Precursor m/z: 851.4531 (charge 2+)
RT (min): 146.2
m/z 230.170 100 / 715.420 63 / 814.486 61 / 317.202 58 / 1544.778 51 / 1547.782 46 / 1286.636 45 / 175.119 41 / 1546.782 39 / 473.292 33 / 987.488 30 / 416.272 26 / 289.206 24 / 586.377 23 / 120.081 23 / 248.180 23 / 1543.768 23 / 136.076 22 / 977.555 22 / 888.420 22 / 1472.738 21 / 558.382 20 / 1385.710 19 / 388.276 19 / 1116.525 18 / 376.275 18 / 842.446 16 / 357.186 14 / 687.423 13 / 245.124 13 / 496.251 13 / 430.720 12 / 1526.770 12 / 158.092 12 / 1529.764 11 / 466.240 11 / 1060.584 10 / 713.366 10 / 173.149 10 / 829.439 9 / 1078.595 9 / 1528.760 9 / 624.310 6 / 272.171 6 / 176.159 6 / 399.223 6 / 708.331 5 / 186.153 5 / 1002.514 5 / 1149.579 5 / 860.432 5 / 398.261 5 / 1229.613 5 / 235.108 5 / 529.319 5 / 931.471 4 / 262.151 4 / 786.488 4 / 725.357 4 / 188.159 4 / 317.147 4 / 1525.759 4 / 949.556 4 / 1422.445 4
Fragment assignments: y1+ = 175.119, y2+ = 262.151, y4+ = 496.251, y5+ = 624.310, y6+ = 725.357, y7+ = 888.420, y8+ = 987.488, y9+ = 1116.525, y10+ = 1229.613, y11+ = 1286.636, y12+ = 1385.710, b1+ = 317.202, b2+ = 416.272, b3+ = 473.292, b4+ = 586.377, b5+ = 715.420, b6+ = 814.486, b7+ = 977.555, b8+ = 1078.595, y1-NH3+ = 158.092, y2-NH3+ = 245.124, y6-NH3+ = 708.331, b2-H2O+ = 398.261, b8-H2O+ = 1060.584, a1+ = 289.206, a2+ = 388.276, a4+ = 558.382, a5+ = 687.423, a6+ = 786.488, a7+ = 949.556, parent-H2O++ = 842.446, internal-SF = 235.108, internal-TQS = 317.147, internal-VGLE = 399.223, Imm-F = 120.081, Imm-Y = 136.076, cleaved tag = 230.170
Putative IDs:
1) (tmt)-SVGLEVYTQSFSR [firm, 99%]
Modifications: a TMT 6/10/11-plex tag on the N-terminus; Elemental formula: C73[13C]4H121N18[15N]O24; Theoretical neutral mass: 1700.8936 Da; Precursor error: -1.2 ppm; Share of listed intensity explained: 69%; Cleavages seen: 11 of 12; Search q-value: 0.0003; Protein: GPI-anchor transamidase component GPAA1 (GPAA1, O43292); Residues: 98-110; Species: Homo sapiens; Precursor neutral mass: 1700.892 Da; Residues whose order the peaks leave open: S10-F11

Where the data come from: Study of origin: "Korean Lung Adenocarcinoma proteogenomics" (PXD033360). Sample source (organism): Homo sapiens. Experimental condition: material: lung tissue; clinical group: never-smoker lung adenocarcinoma without EGFR or ALK alteration; extract: tryptic peptides, high-pH reversed-phase fraction, global proteome; fraction: 5. The protease here was trypsin. Instrument = Q Exactive; fragmentation = HCD.